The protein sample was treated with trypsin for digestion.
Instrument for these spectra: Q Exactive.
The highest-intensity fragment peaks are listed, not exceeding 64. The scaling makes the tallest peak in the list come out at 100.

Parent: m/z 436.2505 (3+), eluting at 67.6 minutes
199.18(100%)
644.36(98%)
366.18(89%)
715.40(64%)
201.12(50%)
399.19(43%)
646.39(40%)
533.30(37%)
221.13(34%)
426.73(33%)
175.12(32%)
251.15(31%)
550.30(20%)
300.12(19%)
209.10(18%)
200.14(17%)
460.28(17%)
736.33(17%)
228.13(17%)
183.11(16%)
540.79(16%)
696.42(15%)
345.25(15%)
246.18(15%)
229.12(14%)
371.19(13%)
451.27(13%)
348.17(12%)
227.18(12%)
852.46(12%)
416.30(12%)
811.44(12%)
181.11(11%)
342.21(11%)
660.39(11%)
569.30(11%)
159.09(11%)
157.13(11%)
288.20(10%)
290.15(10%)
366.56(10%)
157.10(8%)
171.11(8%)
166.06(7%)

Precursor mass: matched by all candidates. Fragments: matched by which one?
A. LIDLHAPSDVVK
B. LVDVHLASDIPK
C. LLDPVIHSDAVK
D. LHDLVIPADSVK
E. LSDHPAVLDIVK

Final answer: A, LIDLHAPSDVVK. Matched b and y ions stand at 10 for A, 0 for B, 4 for C, 3 for D and 2 for E.

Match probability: 0.99
Peak annotations: {"199.18": "a2", "227.18": "b2", "246.18": "y2", "300.12": "int PSD", "342.21": "b3", "345.25": "y3", "366.18": "int DLH", "399.19": "int PSDV", "426.73": "y8(2+)", "460.28": "y4", "540.79": "y10(2+)", "644.36": "y6", "715.40": "y7", "852.46": "y8"}